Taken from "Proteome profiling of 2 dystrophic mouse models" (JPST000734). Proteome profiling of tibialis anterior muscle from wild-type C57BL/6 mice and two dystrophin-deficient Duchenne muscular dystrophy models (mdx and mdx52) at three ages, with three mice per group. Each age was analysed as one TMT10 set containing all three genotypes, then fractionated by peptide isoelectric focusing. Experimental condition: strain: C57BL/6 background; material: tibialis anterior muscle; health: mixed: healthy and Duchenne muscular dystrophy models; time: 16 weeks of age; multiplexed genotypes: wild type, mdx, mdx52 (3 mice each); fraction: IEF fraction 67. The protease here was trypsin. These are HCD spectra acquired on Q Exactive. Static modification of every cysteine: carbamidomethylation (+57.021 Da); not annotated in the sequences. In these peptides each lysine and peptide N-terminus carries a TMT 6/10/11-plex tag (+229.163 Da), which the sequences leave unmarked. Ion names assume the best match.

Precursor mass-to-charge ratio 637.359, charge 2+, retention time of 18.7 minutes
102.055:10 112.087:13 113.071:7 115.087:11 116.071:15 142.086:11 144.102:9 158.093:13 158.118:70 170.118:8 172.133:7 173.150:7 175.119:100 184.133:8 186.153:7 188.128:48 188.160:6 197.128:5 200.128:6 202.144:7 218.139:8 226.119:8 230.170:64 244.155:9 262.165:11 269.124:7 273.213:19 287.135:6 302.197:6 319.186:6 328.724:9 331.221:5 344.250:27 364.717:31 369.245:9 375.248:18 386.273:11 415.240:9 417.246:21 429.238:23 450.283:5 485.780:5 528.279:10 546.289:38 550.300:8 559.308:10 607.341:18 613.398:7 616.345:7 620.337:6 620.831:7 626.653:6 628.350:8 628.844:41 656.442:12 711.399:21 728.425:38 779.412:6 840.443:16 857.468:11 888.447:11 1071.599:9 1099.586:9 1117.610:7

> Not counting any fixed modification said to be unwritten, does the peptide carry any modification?
Modifications to report: none.

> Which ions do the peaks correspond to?
175.119 (y1) | 417.246 (y3) | 546.289 (y4) | 888.447 (y7) | 386.273 (b1) | 613.398 (b3) | 728.425 (b4) | 364.717 (b4^2) | 857.468 (b5) | 429.238 (b5^2) | 485.780 (b6^2) | 1099.586 (b7) | 550.300 (b7^2) | 158.093 (y1-NH3) | 287.135 (y2-NH3) | 528.279 (y4-H2O) | 711.399 (b4-NH3) | 840.443 (b5-NH3) | 1071.599 (a7) | 628.350 (precursor-H2O^2) | 628.844 (precursor-NH3^2) | 102.055 (immonium E) | 112.087 (immonium R-NH3) | 230.170 (cleaved tag)

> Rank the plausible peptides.
RINDEIER
Reliability: 0.99
Runners-up: none found

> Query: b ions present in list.
b1, b3, b4, b5, b6 and b7.

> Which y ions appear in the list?
y1, y3, y4 and y7.

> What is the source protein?
Guanine nucleotide-binding protein G(q) subunit alpha (Gnaq, P21279), residues 20 to 27.

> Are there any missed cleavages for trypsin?
1: after R1.